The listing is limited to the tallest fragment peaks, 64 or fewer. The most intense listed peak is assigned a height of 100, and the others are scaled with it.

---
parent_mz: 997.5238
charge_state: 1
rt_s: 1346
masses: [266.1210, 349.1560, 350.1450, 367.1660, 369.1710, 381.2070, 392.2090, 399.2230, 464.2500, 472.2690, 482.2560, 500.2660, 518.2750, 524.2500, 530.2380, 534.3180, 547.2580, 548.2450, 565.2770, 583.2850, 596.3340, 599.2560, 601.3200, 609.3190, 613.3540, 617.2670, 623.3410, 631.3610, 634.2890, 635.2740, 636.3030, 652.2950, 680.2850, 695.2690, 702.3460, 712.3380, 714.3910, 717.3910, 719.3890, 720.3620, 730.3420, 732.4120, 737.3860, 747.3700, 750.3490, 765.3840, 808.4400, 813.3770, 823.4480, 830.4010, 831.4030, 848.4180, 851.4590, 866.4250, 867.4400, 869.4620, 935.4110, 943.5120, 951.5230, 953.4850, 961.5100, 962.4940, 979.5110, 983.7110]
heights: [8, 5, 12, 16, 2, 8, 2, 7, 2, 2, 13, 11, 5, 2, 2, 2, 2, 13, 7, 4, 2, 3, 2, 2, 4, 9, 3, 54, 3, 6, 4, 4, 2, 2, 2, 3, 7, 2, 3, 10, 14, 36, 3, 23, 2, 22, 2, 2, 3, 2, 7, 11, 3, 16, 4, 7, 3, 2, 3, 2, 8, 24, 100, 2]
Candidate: QHTPTSITL (confidence 99%)
Modifications: none
Elemental formula: C43H72N12O15
Explained intensity: 67%
Bond coverage: 8 of 8
Measured neutral mass: 996.517 Da
Peak assignments: {"534.32": "y5", "631.36": "y6", "732.41": "y7", "869.46": "y8", "266.12": "b2", "367.17": "b3", "565.28": "b5", "652.30": "b6", "765.38": "b7", "866.43": "b8", "613.35": "y6-H2O", "714.39": "y7-H2O", "851.46": "y8-H2O", "547.26": "b5-H2O", "548.25": "b5-NH3", "634.29": "b6-H2O", "635.27": "b6-NH3", "747.37": "b7-H2O", "848.42": "b8-H2O", "737.39": "a7", "979.51": "precursor-H2O", "399.22": "int PTSI", "500.27": "int PTSIT", "867.44": "b8 13C"}

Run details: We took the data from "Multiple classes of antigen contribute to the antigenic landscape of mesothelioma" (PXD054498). The specimen is from Homo sapiens. Conditions of this sample: material: pleural effusion cells; clinical group: epithelioid malignant pleural mesothelioma; extract: HLA class I peptides (W6/32 immunoprecipitation). Prep note: protease digestion skipped. The mass spectrometer was Bruker Daltonics timsTOF series.